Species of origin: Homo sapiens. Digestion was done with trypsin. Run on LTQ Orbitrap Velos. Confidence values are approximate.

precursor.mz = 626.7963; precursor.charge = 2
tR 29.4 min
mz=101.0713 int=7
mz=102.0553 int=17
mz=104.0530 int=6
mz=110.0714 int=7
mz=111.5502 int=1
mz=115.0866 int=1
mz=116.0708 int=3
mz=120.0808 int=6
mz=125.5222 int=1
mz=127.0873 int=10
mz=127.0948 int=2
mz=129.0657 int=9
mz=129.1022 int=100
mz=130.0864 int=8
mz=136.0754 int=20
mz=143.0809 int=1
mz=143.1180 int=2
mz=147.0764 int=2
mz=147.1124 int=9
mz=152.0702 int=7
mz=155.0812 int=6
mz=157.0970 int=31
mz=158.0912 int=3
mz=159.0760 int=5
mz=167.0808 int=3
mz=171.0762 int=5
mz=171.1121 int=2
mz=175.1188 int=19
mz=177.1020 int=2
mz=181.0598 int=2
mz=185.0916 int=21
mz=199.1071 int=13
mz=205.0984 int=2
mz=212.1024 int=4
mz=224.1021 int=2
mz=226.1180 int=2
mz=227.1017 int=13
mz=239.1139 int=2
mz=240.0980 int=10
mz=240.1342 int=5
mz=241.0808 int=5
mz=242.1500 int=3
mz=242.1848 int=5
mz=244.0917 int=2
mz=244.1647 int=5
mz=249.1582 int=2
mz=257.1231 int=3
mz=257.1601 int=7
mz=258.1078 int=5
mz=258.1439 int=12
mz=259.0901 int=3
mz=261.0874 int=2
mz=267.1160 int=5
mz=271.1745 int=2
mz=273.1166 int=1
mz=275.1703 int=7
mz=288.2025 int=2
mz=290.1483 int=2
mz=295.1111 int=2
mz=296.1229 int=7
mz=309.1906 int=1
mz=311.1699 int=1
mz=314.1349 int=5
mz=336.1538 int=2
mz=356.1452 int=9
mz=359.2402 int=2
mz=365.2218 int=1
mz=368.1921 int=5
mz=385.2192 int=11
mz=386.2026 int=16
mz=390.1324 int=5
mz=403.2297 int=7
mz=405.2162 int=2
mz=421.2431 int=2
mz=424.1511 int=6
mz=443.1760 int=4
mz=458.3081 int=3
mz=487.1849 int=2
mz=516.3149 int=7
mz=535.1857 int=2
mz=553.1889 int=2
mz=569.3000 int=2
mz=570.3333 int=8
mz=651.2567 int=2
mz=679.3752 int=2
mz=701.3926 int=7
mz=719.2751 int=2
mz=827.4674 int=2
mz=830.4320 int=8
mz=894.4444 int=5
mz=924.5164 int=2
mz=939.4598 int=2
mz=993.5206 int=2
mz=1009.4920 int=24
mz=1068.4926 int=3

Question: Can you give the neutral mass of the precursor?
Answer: 1251.578 Da, calculated as (m/z − 1.00728) × 2.

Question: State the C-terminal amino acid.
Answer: It is lysine (K).

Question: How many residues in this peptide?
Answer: Its length is 10 residues.

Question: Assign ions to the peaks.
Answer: {"y1 +K": 147.1124, "y2 +Q": 275.1703, "y3 +Q": 403.2297, "y4 +I": 516.3149, "y5 +Y": 679.3752, "y7 +EM": 939.4598, "y8 +E": 1068.4926, "b2 +SP": 185.0916, "b3 +E": 314.1349, "b4 +E": 443.1760, "y1-H2O": 129.1022, "y1-NH3": 130.0864, "y2-H2O": 257.1601, "y2-NH3": 258.1439, "y3-H2O": 385.2192, "y3-NH3": 386.2026, "b2-H2O": 167.0808, "b3-H2O": 296.1229, "b6-H2O": 719.2751, "a2": 157.0970, "internal PEE": 356.1452, "internal EEM": 390.1324, "internal EMY": 424.1511, "internal PEEM": 487.1849, "Q immonium": 101.0713, "E immonium": 102.0553, "M immonium": 104.0530, "Y immonium": 136.0754}

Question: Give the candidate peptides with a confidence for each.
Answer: {"SPEEMYIQQK": 0.99}

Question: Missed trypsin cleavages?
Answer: Missed cleavages: none.

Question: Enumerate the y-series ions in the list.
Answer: y1, y2, y3, y4, y5, y7 and y8.